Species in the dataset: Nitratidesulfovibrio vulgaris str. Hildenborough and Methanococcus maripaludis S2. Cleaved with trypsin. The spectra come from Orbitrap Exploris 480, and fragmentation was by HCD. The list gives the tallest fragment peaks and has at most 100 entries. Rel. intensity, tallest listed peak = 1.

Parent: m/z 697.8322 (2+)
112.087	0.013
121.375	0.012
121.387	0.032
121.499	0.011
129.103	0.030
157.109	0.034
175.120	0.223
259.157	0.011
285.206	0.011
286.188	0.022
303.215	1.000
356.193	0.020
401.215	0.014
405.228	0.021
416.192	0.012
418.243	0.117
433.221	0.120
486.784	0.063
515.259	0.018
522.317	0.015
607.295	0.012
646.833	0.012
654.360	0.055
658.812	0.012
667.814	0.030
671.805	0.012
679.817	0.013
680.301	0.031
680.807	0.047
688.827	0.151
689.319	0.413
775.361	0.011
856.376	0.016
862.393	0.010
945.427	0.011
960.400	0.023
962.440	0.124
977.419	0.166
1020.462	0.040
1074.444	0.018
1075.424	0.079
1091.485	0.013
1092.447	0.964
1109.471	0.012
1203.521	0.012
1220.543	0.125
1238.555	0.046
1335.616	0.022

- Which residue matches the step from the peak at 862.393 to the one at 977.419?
  The residue matching the gap of 115.026 is aspartate (D), residue mass 115.027.

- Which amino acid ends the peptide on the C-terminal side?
  R (arginine).

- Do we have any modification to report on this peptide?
  No, nothing to report.

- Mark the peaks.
  175.120  y1 +R
303.215  y2 +K
418.243  y3 +D
962.440  y8
1091.485  y9 +E
1238.555  y10 +F
433.221  b3 +RFE
775.361  b6 +PNM
862.393  b7 +S
977.419  b8 +D
1092.447  b9 +D
1220.543  b10 +K
157.109  y1-H2O
285.206  y2-H2O
286.188  y2-NH3
401.215  y3-NH3
515.259  y4-H2O
416.192  b3-NH3
960.400  b8-NH3
1074.444  b9-H2O
1075.424  b9-NH3
1203.521  b10-NH3
405.228  a3
688.827  precursor-H2O++
689.319  precursor-NH3++
112.087  imm R-NH3

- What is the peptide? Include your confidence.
    RFEPNMSDDKR | 0.99

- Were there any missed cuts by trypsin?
  2 left uncut: after R1 and K10.

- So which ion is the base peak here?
  The signal at m/z 303.215 is annotated y2: the last 2 residues (KR), charge 1+.

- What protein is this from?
  Glycerol kinase (glpK, Q726H4, Nitratidesulfovibrio vulgaris), residues 467 to 477.